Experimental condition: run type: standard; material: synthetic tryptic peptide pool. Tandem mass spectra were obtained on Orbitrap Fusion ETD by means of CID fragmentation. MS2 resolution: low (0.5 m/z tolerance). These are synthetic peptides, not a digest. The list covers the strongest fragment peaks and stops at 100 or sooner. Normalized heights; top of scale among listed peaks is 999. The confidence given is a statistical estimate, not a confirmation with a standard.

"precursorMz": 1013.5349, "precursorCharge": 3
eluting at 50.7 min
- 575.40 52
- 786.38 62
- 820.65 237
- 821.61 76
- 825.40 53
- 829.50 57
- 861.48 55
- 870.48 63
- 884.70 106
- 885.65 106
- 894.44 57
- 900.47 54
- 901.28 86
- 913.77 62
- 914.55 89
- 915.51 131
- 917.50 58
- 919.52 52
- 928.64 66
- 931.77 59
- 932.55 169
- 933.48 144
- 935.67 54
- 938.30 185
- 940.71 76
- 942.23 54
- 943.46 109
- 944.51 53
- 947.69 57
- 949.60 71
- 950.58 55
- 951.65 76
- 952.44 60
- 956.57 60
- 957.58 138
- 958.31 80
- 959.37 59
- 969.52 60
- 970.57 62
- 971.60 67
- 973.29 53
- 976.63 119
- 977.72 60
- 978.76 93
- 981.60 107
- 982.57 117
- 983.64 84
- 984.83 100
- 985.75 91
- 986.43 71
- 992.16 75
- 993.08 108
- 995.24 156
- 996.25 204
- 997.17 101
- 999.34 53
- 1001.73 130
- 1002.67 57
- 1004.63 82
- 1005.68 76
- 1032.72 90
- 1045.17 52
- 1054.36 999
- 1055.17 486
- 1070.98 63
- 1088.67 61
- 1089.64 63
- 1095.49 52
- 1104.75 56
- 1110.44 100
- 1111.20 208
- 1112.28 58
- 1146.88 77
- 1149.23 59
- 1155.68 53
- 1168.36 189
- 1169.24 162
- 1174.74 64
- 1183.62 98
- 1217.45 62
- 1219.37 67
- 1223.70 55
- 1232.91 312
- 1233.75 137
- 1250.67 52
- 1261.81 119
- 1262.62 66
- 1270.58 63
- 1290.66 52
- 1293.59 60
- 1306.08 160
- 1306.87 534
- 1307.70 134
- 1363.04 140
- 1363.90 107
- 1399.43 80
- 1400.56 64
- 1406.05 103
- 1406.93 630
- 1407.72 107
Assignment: NISLFEDLPLQEPQSPQKLNPGFDLAK (99%)
Chemical formula: C138H216N34O43 | Precursor error: +2.2 ppm | Matched intensity: 24% | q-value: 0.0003
Ion assignments: {"820.65": "y15++", "861.48": "y8", "914.55": "b8-H2O", "915.51": "b8-NH3", "932.55": "b8", "957.58": "y9-NH3", "1054.36": "y19++", "1168.36": "y21++", "1232.91": "y22++", "1270.58": "b11", "1306.08": "y23++", "1363.04": "y24++"}